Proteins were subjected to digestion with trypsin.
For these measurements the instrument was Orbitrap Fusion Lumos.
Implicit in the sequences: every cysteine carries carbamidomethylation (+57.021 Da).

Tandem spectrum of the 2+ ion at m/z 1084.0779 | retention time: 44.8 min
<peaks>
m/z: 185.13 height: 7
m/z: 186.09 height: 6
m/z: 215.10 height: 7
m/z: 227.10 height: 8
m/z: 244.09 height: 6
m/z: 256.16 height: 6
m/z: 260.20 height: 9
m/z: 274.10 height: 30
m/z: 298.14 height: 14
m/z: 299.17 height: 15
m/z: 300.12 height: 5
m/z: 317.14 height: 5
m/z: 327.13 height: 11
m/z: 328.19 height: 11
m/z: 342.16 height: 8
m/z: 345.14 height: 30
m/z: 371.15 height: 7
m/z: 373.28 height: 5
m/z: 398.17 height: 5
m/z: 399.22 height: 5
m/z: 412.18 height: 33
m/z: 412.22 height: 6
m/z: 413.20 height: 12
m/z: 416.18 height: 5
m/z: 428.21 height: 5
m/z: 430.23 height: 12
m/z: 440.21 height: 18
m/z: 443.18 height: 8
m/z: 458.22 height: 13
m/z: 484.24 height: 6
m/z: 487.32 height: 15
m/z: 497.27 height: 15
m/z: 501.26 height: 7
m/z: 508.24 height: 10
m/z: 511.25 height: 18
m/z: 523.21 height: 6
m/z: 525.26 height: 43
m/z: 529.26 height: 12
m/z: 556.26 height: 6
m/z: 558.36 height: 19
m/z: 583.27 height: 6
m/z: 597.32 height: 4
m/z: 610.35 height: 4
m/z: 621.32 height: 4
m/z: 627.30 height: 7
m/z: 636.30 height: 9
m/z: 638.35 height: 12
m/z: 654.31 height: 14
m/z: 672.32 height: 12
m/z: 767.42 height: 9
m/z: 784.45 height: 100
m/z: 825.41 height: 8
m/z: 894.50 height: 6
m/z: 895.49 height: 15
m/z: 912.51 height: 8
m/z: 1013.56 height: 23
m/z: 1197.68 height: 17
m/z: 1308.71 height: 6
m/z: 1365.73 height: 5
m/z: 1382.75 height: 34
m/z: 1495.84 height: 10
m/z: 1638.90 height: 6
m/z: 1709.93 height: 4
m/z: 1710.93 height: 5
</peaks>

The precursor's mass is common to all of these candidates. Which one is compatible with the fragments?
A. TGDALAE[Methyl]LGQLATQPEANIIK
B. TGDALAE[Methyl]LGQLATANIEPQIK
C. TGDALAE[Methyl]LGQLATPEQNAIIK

Answer A: TGDALAE[Methyl]LGQLATQPEANIIK.

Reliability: fairly confident, 90%
Assignments: 784.45 y7 | 525.26 internal PEANI | 1382.75 y13 | 412.18 internal PEAN | 274.10 b3 | 345.14 b4 | 1013.56 y9 | 558.36 y5 | 511.25 b6-H2O | 440.21 b5-H2O | 1197.68 y11 | 299.17 internal LGQ | 895.49 y8-NH3 | 487.32 y4 | 298.14 internal PEA | 654.31 b7-H2O | 458.22 b5 | 529.26 b6 | 672.32 b7 | 638.35 internal PEANII | 430.23 a5 | 328.19 internal LAE[Methyl] | 327.13 b4-H2O | 1495.84 y14 | 260.20 y2 | 767.42 y7-NH3 | 227.10 internal PE | 912.51 y8 | 185.13 internal AL | 215.10 internal AE[Methyl] | 501.26 a6 | 244.09 internal GDA | 186.09 internal GQ | 1308.71 y12-NH3 | 1638.90 y15 | 894.50 y8-H2O | 256.16 internal ALA | 399.22 internal ALAE[Methyl] | 1365.73 y13-NH3 | 1710.93 y16 13C | 428.21 internal EANI | 373.28 y3 | 317.14 a4 | 1709.93 y16